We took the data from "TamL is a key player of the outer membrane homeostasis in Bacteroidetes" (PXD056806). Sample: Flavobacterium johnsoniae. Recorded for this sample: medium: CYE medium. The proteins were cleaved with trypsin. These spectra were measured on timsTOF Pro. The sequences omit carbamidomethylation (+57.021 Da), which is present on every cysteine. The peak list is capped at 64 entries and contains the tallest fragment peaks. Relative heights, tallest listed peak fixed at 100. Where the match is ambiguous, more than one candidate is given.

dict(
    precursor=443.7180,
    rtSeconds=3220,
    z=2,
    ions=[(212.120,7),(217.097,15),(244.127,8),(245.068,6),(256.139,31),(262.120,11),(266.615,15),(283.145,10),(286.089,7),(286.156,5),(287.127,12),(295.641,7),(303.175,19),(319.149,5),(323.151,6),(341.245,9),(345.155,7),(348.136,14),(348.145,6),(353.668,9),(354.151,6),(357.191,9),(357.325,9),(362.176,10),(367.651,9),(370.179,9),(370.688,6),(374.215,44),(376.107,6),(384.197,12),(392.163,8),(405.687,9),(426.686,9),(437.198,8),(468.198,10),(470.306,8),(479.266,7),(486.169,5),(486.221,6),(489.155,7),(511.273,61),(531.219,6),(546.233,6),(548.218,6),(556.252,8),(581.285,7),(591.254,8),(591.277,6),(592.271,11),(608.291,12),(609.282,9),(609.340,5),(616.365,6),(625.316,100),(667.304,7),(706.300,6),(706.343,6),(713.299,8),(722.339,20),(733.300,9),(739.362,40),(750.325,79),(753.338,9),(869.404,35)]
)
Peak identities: 625.316 y5+, 511.273 y4+, 374.215 y3+, 739.362 y6+, 256.139 y4++, 722.339 y6-NH3+, 303.175 y2+, 608.291 y5-NH3+, 262.120 b2+, 357.191 y3-NH3+, 370.179 y6++, 348.145 b6-NH3++, 286.156 y2-NH3+
Best candidate: FNNHAQR
Reliability: almost certain
Mods: none | Monoisotopic mass: 885.4205 Da | Precursor mass error: +1.0 ppm | Share of listed intensity explained: 42% | Bonds covered: 5 of 6 | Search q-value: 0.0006 | Termini: one end was not made by the enzyme | Order not shown by the fragments: Q6-R7